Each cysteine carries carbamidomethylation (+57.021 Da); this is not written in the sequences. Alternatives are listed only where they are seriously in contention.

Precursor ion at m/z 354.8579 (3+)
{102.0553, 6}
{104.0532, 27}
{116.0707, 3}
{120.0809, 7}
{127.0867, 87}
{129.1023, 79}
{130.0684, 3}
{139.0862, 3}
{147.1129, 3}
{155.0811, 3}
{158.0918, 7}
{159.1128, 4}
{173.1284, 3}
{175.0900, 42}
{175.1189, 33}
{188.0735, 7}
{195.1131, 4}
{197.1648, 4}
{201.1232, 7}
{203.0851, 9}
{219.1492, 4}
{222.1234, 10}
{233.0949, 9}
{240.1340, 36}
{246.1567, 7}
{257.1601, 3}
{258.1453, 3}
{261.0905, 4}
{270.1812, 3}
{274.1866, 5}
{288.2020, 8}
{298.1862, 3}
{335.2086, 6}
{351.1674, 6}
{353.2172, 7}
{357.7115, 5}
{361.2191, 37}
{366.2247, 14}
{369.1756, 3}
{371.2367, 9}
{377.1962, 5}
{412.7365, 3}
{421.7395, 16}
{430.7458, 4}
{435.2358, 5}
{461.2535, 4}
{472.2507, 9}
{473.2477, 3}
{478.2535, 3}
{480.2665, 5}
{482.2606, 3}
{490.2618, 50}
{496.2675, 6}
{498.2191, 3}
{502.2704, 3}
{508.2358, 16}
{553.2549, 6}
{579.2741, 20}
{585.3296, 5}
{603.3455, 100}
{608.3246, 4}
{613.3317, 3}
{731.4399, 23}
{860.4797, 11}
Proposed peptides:
1. AMEKLESVR: 99%
Modifications: none | Chemical formula: C44H79N13O15S | Protein match: Structural maintenance of chromosomes protein 1A (SMC1A, Q14683) | Protein's organism: Homo sapiens | Precursor neutral mass: 1061.552 Da | Order not shown by the fragments: none
Peak assignments: imm E = 102.0553 | imm M = 104.0532 | y(1)-NH3+ = 158.0918 | a(2)+ = 175.0900 | y(1)+ = 175.1189 | b(2)+ = 203.0851 | ME-CO internal = 233.0949 | EK-H2O internal = 240.1340 | y(2)-NH3+ = 257.1601 | EK internal = 258.1453 | ME internal = 261.0905 | y(2)+ = 274.1866 | y(6)-NH3++ = 357.7115 | y(3)+ = 361.2191 | y(6)++ = 366.2247 | y(7)-H2O++ = 421.7395 | y(7)++ = 430.7458 | y(4)-H2O+ = 472.2507 | y(4)+ = 490.2618 | y(8)++ = 496.2675 | MEKL internal = 502.2704 | y(5)-H2O+ = 585.3296 | y(5)+ = 603.3455 | y(6)+ = 731.4399 | y(7)+ = 860.4797

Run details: Sample origin: Homo sapiens. Sample conditions: material: cell line; strain: PEO1. Digestion: trypsin. Dissociation method: HCD.